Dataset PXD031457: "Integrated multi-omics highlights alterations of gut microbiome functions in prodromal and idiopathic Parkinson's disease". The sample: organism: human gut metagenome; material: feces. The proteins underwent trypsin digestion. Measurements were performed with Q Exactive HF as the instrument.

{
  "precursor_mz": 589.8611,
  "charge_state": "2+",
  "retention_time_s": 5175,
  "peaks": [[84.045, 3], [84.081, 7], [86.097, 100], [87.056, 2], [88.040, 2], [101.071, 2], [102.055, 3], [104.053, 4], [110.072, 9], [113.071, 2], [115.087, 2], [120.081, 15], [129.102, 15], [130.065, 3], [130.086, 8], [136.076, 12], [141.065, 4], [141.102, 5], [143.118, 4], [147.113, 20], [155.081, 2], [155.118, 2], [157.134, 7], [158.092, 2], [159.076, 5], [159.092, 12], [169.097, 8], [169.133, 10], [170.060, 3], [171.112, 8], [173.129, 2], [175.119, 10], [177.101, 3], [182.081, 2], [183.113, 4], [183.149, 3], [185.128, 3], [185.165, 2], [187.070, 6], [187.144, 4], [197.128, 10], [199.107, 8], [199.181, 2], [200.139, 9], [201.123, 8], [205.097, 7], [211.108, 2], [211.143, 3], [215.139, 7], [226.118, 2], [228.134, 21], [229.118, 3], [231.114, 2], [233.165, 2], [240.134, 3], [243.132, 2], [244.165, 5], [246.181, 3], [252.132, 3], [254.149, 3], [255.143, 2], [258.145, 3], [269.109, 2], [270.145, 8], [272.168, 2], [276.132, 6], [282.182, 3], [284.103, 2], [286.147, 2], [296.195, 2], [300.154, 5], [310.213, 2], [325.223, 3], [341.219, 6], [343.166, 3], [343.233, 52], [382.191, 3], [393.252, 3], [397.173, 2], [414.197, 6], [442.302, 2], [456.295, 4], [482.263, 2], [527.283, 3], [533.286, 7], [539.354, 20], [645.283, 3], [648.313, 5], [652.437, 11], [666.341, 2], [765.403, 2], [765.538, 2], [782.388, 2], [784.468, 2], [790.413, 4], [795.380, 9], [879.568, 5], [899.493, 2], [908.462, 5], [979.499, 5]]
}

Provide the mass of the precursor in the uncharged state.
1177.708 Da, where the mass equals 2 times (m/z − 1.00728).

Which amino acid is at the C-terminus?
It is lysine (K).

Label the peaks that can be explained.
147.11 -> y1; 246.18 -> y2; 343.23 -> y3; 442.30 -> y4; 539.35 -> y5; 652.44 -> y6; 879.57 -> y8; 187.07 -> b2; 300.15 -> b3; 414.20 -> b4; 527.28 -> b5; 129.10 -> y1-H2O; 130.09 -> y1-NH3; 325.22 -> y3-H2O; 397.17 -> b4-NH3; 159.08 -> a2; 296.20 -> int(VPV); 310.21 -> int(IPV); 341.22 -> int(INI); 393.25 -> int(PVPV); 84.08 -> imm. K-NH3; 86.10 -> imm. L/I; 87.06 -> imm. N; 88.04 -> imm. D

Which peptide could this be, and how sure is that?
ADINIIPVPVK (confidence 0.99)

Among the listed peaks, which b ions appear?
b2, b3, b4 and b5.

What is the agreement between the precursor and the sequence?
The calculated m/z is 589.8608, so the error is +0.5 ppm.

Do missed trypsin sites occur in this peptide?
No, none.

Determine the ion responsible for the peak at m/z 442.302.
Assignment for m/z 442.302: y4, i.e. the last 4 residues (VPVK), charge 1+.